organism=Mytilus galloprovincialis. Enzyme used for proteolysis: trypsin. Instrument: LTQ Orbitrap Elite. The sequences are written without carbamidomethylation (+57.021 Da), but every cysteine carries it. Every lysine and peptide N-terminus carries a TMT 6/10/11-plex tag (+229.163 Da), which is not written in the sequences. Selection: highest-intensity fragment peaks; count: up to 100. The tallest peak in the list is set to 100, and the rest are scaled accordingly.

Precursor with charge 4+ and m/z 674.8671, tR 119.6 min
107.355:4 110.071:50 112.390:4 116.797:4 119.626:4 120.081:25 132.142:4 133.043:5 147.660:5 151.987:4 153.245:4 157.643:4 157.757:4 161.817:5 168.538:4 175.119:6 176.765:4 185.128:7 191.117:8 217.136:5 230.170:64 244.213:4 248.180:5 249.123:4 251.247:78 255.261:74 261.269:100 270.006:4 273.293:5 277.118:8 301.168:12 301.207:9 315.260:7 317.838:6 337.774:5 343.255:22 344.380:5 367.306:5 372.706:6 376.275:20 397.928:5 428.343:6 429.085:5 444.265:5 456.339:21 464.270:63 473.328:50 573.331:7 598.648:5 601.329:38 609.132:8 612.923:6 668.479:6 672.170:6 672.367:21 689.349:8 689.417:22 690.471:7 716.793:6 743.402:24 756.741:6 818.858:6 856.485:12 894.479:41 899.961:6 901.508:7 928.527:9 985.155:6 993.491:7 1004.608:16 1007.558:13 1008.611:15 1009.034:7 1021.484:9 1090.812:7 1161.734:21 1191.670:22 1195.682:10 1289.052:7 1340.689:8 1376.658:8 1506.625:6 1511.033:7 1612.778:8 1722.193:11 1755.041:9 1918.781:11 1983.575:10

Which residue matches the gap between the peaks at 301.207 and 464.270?
Here the gap is 163.063, a match for tyrosine (Y) with its residue mass of 163.063.

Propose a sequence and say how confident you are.
AYHAALAFEGCDPSFKPK 99%

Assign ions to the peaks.
immonium H at 110.071, immonium F at 120.081, immonium C(cam) at 133.043, tag ion at 230.170, b3^2+ at 301.168, b1 at 301.207, y1 at 376.275, b2 at 464.270, y2 at 473.328, a3 at 573.331, b3 at 601.329, b4 at 672.367, internal PSFK at 689.417, b5 at 743.402, b6 at 856.485, y6 at 1161.734

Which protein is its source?
RRM domain-containing protein (MGAL_10B062529, A0A8B6EXY4), residues 168 to 185.

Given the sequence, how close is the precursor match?
A theoretical m/z of 674.8673 puts the error at -0.3 ppm.